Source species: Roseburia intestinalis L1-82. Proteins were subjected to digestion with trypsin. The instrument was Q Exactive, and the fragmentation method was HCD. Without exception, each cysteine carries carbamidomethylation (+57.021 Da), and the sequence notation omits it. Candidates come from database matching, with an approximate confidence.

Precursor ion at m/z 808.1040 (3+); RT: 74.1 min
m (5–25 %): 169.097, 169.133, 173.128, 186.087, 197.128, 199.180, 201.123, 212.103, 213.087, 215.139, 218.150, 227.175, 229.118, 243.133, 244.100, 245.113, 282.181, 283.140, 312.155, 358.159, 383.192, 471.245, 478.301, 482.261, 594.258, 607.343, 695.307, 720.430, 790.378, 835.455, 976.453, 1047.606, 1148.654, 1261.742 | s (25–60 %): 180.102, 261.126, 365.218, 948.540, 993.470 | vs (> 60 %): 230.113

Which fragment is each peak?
{"169.097": "int(PA)", "186.087": "int(AN)", "197.128": "b2-CH4SO", "201.123": "y2-NH3", "212.103": "int(NP)", "215.139": "int(TI)", "218.150": "y2", "229.118": "int(LD)", "243.133": "int(IE)", "261.126": "b2", "282.181": "int(PAL)", "283.140": "int(ANP)", "358.159": "int(DIE)", "365.218": "y3", "471.245": "int(LDIE)", "478.301": "y4", "594.258": "b5", "607.343": "y5", "695.307": "b6", "720.430": "y6", "790.378": "b7-H2O", "835.455": "y7", "948.540": "y8", "993.470": "b9", "1047.606": "y9", "1148.654": "y10", "1261.742": "y11"}

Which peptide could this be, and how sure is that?
LM(ox)FGETIANPALTVLDIELFAK
Est. probability: 0.99